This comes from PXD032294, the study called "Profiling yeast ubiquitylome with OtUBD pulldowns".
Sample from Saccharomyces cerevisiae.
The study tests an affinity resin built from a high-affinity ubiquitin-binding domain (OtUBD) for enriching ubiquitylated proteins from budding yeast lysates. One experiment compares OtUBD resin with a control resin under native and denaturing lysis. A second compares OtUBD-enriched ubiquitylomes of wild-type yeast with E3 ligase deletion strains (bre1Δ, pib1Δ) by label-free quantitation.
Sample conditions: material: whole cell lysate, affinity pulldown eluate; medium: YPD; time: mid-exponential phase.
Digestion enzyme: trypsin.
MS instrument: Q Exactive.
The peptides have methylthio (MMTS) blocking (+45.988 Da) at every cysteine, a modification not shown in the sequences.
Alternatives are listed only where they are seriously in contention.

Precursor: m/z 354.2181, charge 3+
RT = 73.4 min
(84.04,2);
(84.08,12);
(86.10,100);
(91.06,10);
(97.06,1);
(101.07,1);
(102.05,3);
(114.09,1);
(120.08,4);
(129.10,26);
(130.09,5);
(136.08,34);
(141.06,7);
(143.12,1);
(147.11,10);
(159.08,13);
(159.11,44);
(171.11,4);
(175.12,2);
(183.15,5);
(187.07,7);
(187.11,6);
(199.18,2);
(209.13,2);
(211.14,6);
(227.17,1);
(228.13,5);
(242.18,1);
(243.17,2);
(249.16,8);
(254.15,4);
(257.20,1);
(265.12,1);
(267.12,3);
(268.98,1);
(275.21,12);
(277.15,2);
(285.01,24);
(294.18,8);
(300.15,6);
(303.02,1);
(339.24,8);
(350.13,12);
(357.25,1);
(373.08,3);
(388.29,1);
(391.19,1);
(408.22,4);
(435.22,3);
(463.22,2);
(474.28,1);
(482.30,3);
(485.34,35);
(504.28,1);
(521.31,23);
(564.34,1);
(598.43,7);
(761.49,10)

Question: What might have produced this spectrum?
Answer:
1) IGEYLPLKK, probability 0.99

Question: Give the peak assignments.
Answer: [(84.04, "immonium E-H2O"), (84.08, "immonium K-NH3"), (86.10, "immonium L/I"), (102.05, "immonium E"), (129.10, "y1-H2O"), (130.09, "y1-NH3"), (136.08, "immonium Y"), (143.12, "a2"), (147.11, "y1"), (159.08, "internal GE-CO"), (171.11, "b2"), (183.15, "internal LP-CO"), (187.07, "internal GE"), (211.14, "internal LP"), (242.18, "internal LK"), (243.17, "y4^2"), (249.16, "internal YL-CO"), (257.20, "y2-H2O"), (275.21, "y2"), (277.15, "internal YL"), (300.15, "b3"), (339.24, "internal PLK"), (350.13, "internal GEY"), (388.29, "y3"), (435.22, "a4"), (463.22, "b4"), (474.28, "y8^2"), (485.34, "y4"), (598.43, "y5"), (761.49, "y6")]